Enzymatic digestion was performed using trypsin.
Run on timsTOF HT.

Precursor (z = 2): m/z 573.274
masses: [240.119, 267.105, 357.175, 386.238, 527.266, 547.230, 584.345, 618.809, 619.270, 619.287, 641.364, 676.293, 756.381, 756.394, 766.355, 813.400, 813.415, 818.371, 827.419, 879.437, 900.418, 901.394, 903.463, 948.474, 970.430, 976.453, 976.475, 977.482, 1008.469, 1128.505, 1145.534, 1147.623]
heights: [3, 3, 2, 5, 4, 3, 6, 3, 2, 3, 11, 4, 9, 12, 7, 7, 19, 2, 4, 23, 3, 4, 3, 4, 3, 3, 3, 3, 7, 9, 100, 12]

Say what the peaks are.
267.11: b2; 527.27: b4; 619.29: y5; 766.36: y6; 879.44: y7; 1008.47: y8; 1145.53: p

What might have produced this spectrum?
HELFNESNR (0.99)

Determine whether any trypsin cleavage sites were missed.
There are none.